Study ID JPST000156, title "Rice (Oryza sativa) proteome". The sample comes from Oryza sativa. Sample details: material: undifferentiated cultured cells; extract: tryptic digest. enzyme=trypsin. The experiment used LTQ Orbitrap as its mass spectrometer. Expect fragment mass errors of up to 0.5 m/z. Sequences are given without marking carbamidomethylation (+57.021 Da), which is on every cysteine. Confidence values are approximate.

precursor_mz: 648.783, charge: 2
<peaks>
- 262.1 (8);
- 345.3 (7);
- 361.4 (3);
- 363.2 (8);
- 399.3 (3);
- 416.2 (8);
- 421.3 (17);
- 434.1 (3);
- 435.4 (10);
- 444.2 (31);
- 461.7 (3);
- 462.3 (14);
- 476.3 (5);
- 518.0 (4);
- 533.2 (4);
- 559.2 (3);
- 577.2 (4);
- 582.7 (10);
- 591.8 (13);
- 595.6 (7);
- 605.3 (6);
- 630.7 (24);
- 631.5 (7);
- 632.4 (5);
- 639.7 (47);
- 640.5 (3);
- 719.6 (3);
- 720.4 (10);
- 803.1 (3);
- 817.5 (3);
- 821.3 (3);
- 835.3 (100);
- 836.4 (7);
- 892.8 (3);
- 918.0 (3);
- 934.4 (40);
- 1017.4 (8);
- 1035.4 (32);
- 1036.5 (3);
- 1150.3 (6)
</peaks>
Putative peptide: GGFTVDDEDVDK, 0.99
PTMs: none; Chemical formula: C54H81N13O24; Monoisotopic mass: 1295.5517 Da; Backbone bonds with an ion: 7 of 11; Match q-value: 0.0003; Observed mass: 1295.551 Da; Stretches of unproven order: F3-T4, D9-D11
Identified fragments:
<peaks>
- 262.1 (8) ?;
- 345.3 (7) ?;
- 361.4 (3) ?;
- 363.2 (8) b4;
- 399.3 (3) ?;
- 416.2 (8) ?;
- 421.3 (17) ?;
- 434.1 (3) a5;
- 435.4 (10) ?;
- 444.2 (31) b5-18;
- 461.7 (3) ?;
- 462.3 (14) b5;
- 476.3 (5) y4;
- 518.0 (4) ?;
- 533.2 (4) ?;
- 559.2 (3) b6-18;
- 577.2 (4) b6;
- 582.7 (10) y10-18(2+);
- 591.8 (13) y10(2+);
- 595.6 (7) ?;
- 605.3 (6) y5;
- 630.7 (24) ?;
- 631.5 (7) ?;
- 632.4 (5) ?;
- 639.7 (47) parent-18(2+);
- 640.5 (3) ?;
- 719.6 (3) ?;
- 720.4 (10) y6;
- 803.1 (3) ?;
- 817.5 (3) ?;
- 821.3 (3) b8;
- 835.3 (100) y7;
- 836.4 (7) y7+i;
- 892.8 (3) ?;
- 918.0 (3) ?;
- 934.4 (40) y8;
- 1017.4 (8) b10-18 or y9-18;
- 1035.4 (32) y9 or b10;
- 1036.5 (3) ?;
- 1150.3 (6) b11
</peaks>